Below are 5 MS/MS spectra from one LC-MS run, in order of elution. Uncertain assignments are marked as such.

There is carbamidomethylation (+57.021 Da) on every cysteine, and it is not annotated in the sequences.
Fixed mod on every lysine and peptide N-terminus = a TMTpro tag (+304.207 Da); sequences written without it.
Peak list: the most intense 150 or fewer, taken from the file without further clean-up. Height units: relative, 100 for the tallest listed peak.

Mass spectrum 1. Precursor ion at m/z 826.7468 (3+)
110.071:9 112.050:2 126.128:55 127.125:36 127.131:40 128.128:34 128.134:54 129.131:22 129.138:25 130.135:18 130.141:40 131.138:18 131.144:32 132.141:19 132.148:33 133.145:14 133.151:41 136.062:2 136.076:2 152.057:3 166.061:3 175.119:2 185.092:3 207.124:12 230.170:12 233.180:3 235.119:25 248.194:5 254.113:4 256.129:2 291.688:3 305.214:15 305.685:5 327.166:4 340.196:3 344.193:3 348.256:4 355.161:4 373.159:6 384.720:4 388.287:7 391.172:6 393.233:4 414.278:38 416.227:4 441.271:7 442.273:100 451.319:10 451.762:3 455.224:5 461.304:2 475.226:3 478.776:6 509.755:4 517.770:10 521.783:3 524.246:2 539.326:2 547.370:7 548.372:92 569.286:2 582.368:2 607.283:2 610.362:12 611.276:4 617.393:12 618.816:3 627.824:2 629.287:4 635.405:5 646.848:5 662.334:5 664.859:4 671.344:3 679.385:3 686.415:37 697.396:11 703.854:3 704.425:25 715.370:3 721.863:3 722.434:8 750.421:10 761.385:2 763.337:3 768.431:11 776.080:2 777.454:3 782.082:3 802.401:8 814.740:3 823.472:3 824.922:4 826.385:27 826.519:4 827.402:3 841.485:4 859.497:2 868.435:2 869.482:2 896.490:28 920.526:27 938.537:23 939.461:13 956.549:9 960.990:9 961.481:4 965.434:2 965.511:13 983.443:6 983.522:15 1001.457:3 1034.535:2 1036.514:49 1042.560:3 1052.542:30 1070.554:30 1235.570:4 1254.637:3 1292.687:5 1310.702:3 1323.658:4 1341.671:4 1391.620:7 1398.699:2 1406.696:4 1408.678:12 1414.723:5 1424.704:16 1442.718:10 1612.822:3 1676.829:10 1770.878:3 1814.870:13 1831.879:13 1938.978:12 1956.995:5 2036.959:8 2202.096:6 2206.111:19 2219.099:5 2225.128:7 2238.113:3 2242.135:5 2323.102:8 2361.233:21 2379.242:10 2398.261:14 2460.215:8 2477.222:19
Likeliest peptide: HPASAQSSPSSTPHSS(ph)PK
Match confidence: good
Could also be: HPASAQSSPSSTPHS(ph)SPK (speculative)
The doubt is over which residue is modified.
Interpreted peaks (best match): 451.32 -> y1; 548.37 -> y2; 715.37 -> y3; 802.40 -> y4; 939.46 -> y5; 1036.51 -> y6; 569.29 -> y7++; 1408.68 -> y10; 2036.96 -> y17; 442.27 -> b1; 539.33 -> b2; 610.36 -> b3; 305.69 -> b3++; 697.40 -> b4; 768.43 -> b5; 384.72 -> b5++; 896.49 -> b6; 983.52 -> b7; 1070.55 -> b8; 1254.64 -> b10; 627.82 -> b10++; 1341.67 -> b11; 671.34 -> b11++; 1442.72 -> b12; 721.86 -> b12++; 1676.83 -> b14; 617.39 -> y3-H3PO4; 704.43 -> y4-H3PO4; 841.49 -> y5-H3PO4; 938.54 -> y6-H3PO4; 509.76 -> y6-H2O++; 1310.70 -> y10-H3PO4; 1612.82 -> y13-H3PO4; 1770.88 -> y15-H3PO4; 1938.98 -> y17-H3PO4; 679.39 -> b4-H2O; 340.20 -> b4-H2O++; 750.42 -> b5-H2O; 965.51 -> b7-H2O; 1052.54 -> b8-H2O; 618.82 -> b10-H2O++; 1323.66 -> b11-H2O; 662.33 -> b11-H2O++; 1424.70 -> b12-H2O; 761.39 -> b13-H2O++; 414.28 -> a1; 582.37 -> a3; 1042.56 -> a8; 1414.72 -> a12; 185.09 -> internal SP; 207.12 -> internal PH-CO; 235.12 -> internal PH; 256.13 -> internal PAS; 327.17 -> internal PASA; 455.22 -> internal PASAQ; 607.28 -> internal PSSTPH; 110.07 -> immonium H; 305.21 -> whole tag; 126.13 -> reporter ion; 127.13 -> reporter ion; 127.13 -> reporter ion; 128.13 -> reporter ion; 128.13 -> reporter ion; 129.13 -> reporter ion; 129.14 -> reporter ion; 130.14 -> reporter ion; 130.14 -> reporter ion; 131.14 -> reporter ion; 131.14 -> reporter ion; 132.14 -> reporter ion; 132.15 -> reporter ion; 133.15 -> reporter ion; 133.15 -> reporter ion

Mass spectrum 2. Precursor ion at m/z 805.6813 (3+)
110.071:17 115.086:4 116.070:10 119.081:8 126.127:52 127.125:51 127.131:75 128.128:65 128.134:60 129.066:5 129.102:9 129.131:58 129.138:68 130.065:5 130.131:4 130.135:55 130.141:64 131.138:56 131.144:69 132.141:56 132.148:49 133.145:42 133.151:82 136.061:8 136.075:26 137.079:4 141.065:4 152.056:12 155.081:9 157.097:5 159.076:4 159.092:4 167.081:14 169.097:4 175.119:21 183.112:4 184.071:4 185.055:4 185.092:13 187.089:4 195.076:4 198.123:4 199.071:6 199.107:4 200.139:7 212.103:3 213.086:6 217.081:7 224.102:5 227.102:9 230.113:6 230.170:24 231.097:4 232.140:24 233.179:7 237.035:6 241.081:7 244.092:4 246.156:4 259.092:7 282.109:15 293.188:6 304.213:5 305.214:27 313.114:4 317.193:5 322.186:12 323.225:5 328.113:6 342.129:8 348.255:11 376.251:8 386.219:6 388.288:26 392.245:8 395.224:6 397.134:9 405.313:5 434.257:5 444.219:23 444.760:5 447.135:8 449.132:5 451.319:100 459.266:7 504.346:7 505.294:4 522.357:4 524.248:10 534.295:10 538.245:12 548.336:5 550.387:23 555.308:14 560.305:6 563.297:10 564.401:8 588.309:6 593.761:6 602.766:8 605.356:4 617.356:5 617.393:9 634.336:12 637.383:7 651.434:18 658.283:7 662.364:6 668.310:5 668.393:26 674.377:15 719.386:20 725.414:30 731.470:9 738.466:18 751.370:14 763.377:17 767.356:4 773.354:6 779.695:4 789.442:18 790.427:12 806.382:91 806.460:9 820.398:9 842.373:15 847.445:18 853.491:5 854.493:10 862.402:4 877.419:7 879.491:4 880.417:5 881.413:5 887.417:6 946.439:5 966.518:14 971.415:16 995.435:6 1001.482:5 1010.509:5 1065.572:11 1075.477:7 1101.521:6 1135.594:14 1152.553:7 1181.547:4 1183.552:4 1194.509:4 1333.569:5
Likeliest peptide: EEVGAGYNS(ph)EDEYEAAAAR
Match confidence: fair
Could also be: EEVGAGY(ph)NSEDEYEAAAAR (speculative)
The doubt is over which residue is modified.
Interpreted peaks (best match): 175.12 -> y1; 246.16 -> y2; 317.19 -> y3; 459.27 -> y5; 588.31 -> y6; 751.37 -> y7; 880.42 -> y8; 995.44 -> y9; 434.26 -> b1; 563.30 -> b2; 662.36 -> b3; 719.39 -> b4; 790.43 -> b5; 847.45 -> b6; 1010.51 -> b7; 862.40 -> y8-H2O; 136.08 -> immonium Y; 305.21 -> whole tag; 126.13 -> reporter ion; 127.13 -> reporter ion; 127.13 -> reporter ion; 128.13 -> reporter ion; 128.13 -> reporter ion; 129.13 -> reporter ion; 129.14 -> reporter ion; 130.13 -> reporter ion; 130.14 -> reporter ion; 130.14 -> reporter ion; 131.14 -> reporter ion; 131.14 -> reporter ion; 132.14 -> reporter ion; 132.15 -> reporter ion; 133.15 -> reporter ion; 133.15 -> reporter ion; 137.08 -> immonium Y isotope; 881.41 -> y8 isotope

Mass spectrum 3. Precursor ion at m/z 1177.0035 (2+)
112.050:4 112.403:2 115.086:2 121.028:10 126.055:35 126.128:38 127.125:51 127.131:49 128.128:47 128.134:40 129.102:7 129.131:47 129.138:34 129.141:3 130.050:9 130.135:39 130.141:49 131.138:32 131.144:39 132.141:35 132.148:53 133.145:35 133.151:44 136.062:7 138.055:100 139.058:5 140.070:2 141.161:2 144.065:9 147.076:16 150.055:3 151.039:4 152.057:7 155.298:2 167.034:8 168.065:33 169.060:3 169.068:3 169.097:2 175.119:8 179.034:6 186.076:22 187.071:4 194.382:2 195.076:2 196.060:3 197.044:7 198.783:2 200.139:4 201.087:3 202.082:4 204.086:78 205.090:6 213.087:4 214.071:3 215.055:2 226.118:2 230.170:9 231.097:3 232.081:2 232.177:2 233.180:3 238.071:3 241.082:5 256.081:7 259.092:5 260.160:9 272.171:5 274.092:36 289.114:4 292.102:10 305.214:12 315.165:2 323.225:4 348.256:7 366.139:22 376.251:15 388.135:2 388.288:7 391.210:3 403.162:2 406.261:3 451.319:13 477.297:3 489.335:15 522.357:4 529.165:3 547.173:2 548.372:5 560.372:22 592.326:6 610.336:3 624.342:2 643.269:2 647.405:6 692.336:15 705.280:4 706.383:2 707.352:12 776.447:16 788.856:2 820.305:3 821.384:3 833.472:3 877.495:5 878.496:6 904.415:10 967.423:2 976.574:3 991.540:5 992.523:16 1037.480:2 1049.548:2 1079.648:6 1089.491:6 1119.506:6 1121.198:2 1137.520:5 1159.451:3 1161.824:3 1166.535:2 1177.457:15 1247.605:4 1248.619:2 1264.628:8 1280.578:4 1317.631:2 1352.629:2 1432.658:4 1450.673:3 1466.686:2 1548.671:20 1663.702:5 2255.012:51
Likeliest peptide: TADDGCLENAPDTAEFS(ph)R
Match confidence: fair
Could also be: TADDGCLENAPDT(ph)AEFSR (speculative)
The doubt is over which residue is modified.
Interpreted peaks (best match): 175.12 -> y1; 406.26 -> b1; 477.30 -> b2; 592.33 -> b3; 707.35 -> b4; 1037.48 -> b7; 1166.54 -> b8; 1280.58 -> b9; 391.21 -> y3-H3PO4; 692.34 -> y6-H3PO4; 904.42 -> y8-H3PO4; 1089.49 -> y10-H3PO4; 1548.67 -> y14-H3PO4; 1663.70 -> y15-H3PO4; 305.21 -> whole tag; 126.13 -> reporter ion; 127.13 -> reporter ion; 127.13 -> reporter ion; 128.13 -> reporter ion; 128.13 -> reporter ion; 129.13 -> reporter ion; 129.14 -> reporter ion; 129.14 -> reporter ion; 130.14 -> reporter ion; 130.14 -> reporter ion; 131.14 -> reporter ion; 131.14 -> reporter ion; 132.14 -> reporter ion; 132.15 -> reporter ion; 133.15 -> reporter ion; 133.15 -> reporter ion

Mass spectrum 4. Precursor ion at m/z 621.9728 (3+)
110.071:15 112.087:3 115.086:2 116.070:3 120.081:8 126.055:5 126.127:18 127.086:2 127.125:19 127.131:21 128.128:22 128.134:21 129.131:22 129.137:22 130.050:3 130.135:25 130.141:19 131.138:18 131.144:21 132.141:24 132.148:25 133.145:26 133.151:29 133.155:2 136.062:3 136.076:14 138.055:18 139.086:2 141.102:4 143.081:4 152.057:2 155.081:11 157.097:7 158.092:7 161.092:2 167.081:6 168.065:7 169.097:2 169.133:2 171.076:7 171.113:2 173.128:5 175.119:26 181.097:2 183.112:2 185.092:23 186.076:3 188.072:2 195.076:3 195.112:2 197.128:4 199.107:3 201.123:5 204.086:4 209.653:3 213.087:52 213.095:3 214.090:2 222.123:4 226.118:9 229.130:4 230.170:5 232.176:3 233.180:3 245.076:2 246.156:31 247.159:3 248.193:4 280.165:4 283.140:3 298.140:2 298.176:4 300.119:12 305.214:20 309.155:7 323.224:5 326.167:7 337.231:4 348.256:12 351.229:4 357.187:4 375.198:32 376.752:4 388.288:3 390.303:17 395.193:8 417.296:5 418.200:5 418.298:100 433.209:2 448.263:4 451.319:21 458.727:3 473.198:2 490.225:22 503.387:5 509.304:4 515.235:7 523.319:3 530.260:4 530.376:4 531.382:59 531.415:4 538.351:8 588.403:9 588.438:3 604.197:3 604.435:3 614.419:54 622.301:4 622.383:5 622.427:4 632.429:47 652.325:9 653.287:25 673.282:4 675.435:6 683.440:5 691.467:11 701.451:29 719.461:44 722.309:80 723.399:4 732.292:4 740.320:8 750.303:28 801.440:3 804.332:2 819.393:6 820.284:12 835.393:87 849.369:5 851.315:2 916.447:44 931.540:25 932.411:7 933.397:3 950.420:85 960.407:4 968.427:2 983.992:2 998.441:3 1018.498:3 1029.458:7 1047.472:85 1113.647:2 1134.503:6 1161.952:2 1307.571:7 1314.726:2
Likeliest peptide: LLTSPDIS(ph)YDEAR
Match confidence: firm
Could also be: none found
Interpreted peaks: 175.12 -> y1; 246.16 -> y2; 375.20 -> y3; 490.23 -> y4; 653.29 -> y5; 820.28 -> y6; 418.30 -> b1; 531.38 -> b2; 632.43 -> b3; 719.46 -> b4; 931.54 -> b6; 158.09 -> y1-NH3; 229.13 -> y2-NH3; 357.19 -> y3-H2O; 473.20 -> y4-NH3; 722.31 -> y6-H3PO4; 835.39 -> y7-H3PO4; 418.20 -> y7-H3PO4++; 950.42 -> y8-H3PO4; 1047.47 -> y9-H3PO4; 1134.50 -> y10-H3PO4; 614.42 -> b3-H2O; 701.45 -> b4-H2O; 1113.65 -> b8-H3PO4; 390.30 -> a1; 503.39 -> a2; 604.44 -> a3; 691.47 -> a4; 157.10 -> internal SP-CO; 167.08 -> internal SP-H2O; 185.09 -> internal SP; 213.09 -> internal PD; 245.08 -> internal DE; 300.12 -> internal SPD; 112.09 -> immonium R-NH3; 136.08 -> immonium Y; 305.21 -> whole tag; 126.13 -> reporter ion; 127.13 -> reporter ion; 127.13 -> reporter ion; 128.13 -> reporter ion; 128.13 -> reporter ion; 129.13 -> reporter ion; 129.14 -> reporter ion; 130.14 -> reporter ion; 130.14 -> reporter ion; 131.14 -> reporter ion; 131.14 -> reporter ion; 132.14 -> reporter ion; 132.15 -> reporter ion; 133.15 -> reporter ion; 133.15 -> reporter ion; 133.16 -> reporter ion; 214.09 -> internal PD isotope; 247.16 -> y2 isotope

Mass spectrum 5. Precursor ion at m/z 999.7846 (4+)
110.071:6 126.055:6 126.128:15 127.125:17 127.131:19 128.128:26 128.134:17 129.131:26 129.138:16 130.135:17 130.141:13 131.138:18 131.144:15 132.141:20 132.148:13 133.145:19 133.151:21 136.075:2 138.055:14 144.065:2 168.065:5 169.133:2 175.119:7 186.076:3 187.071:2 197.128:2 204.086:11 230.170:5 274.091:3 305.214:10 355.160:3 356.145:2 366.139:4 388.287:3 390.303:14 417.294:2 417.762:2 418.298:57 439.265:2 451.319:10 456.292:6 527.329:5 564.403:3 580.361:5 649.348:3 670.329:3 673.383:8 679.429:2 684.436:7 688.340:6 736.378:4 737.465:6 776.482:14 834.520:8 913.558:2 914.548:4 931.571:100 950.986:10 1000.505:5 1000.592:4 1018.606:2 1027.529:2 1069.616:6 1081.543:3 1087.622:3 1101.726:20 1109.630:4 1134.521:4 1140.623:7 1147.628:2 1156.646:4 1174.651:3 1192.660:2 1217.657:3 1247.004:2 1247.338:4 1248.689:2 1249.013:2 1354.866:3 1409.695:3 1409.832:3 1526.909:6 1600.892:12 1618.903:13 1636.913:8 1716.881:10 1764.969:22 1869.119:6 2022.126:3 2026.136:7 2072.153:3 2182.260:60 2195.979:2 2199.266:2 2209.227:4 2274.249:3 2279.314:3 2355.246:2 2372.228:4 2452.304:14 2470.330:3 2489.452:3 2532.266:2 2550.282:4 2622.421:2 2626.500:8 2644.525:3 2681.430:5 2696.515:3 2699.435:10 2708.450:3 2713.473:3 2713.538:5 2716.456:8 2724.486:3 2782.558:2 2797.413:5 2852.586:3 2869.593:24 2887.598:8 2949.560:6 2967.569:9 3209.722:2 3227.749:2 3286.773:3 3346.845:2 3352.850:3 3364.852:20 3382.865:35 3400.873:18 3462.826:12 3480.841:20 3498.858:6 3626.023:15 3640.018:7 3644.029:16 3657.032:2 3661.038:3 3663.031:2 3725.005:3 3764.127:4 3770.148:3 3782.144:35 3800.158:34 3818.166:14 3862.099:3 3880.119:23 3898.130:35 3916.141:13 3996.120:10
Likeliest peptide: LPPGKPGVGDVSRPFS(ph)PPIHSSS(ph)PPPIAPLAR
Match confidence: good
Could also be: LPPGKPGVGDVSRPFS(ph)PPIHSS(ph)SPPPIAPLAR (speculative)
The doubt is over which residue is modified.
Interpreted peaks (best match): 175.12 -> y1; 456.29 -> y4; 527.33 -> y5; 737.47 -> y7; 834.52 -> y8; 417.76 -> y8++; 931.57 -> y9; 1409.70 -> y13; 1716.88 -> y16; 418.30 -> b1; 1101.73 -> b5; 1354.87 -> b8; 1526.91 -> b10; 1869.12 -> b13; 1140.62 -> b16++; 2724.49 -> b20; 439.27 -> y4-NH3; 914.55 -> y9-NH3; 1081.54 -> y10-NH3; 1087.62 -> y11-H3PO4; 1174.65 -> y12-H3PO4; 1618.90 -> y16-H3PO4; 2372.23 -> y22-H3PO4; 2797.41 -> y27-H3PO4; 3480.84 -> y31-H3PO4; 2182.26 -> b16-H3PO4; 2279.31 -> b17-H3PO4; 2489.45 -> b19-H3PO4; 2626.50 -> b20-H3PO4; 2713.54 -> b21-H3PO4; 2967.57 -> b23-H3PO4; 390.30 -> a1; 3996.12 -> p; 684.44 -> internal PPGK; 110.07 -> immonium H; 305.21 -> whole tag; 126.13 -> reporter ion; 127.13 -> reporter ion; 127.13 -> reporter ion; 128.13 -> reporter ion; 128.13 -> reporter ion; 129.13 -> reporter ion; 129.14 -> reporter ion; 130.14 -> reporter ion; 130.14 -> reporter ion; 131.14 -> reporter ion; 131.14 -> reporter ion; 132.14 -> reporter ion; 132.15 -> reporter ion; 133.15 -> reporter ion; 133.15 -> reporter ion

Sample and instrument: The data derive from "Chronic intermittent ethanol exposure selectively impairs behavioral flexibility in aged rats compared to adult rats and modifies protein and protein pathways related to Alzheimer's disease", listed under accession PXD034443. The biological material was derived from Rattus norvegicus. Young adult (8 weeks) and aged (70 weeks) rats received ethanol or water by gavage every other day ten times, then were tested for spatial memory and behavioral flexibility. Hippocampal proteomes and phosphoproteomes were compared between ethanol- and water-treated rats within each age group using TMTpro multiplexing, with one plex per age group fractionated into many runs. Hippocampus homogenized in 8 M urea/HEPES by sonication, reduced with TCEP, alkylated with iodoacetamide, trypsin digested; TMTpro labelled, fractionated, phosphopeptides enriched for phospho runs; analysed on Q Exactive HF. Experimental condition: material: hippocampus; time: aged (70 weeks old at start); extract: phosphopeptide enrichment; tmt mix: ethanol gavage and water gavage rats; fraction: 11. Protein cleavage by trypsin. Spectra from Q Exactive HF.